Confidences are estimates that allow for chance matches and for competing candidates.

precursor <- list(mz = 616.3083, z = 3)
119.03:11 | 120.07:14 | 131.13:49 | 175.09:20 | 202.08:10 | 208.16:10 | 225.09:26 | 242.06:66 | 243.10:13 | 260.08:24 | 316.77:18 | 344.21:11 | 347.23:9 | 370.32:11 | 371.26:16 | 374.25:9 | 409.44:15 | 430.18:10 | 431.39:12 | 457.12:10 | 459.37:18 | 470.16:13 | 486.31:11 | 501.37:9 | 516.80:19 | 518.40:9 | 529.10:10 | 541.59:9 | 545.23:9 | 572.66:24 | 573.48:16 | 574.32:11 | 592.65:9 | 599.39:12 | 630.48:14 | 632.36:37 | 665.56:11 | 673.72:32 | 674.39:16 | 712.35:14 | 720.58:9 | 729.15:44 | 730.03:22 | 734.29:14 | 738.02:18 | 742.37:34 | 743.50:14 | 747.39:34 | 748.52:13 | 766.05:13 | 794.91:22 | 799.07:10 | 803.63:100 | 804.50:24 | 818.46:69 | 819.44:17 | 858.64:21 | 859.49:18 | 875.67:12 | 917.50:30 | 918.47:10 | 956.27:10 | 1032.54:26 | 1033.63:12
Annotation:
803.63	y15++
818.46	y8
242.06	b2
632.36	y6
747.39	y7
673.72	y13++
917.50	y9
1032.54	y10
225.09	b2-NH3
175.09	y1
516.80	y10++
316.77	y6++
738.02	y14++
459.37	y9++
819.44	y8 iso1
630.48	y12++
748.52	y7 iso1
599.39	b11-H2O++
431.39	y4
1033.63	y10 iso1
918.47	y9 iso1
501.37	b4 or y5-NH3
518.40	y5
374.25	y3
Assignment: IQMQSNLDVADNSGAKR (confidence 99%)
Molecular formula: C74H127N25O28S; Calculated monoisotopic mass: 1845.9003 Da; Explained intensity: 50%; Cleavages seen: 13 of 16; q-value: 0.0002; Observed mass: 1845.903 Da; Order not fixed by the main ion series: I1-Q2, N6-L7, A15-K16

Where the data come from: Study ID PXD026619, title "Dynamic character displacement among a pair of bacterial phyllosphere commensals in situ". The study's record names Rhizobium sp. Leaf68 and Sphingomonas sp. Leaf257. Proteins were proteolysed with trypsin. Which instrument and fragmentation? Orbitrap Fusion and HCD. The fragment scans are low resolution (about ±0.5 m/z).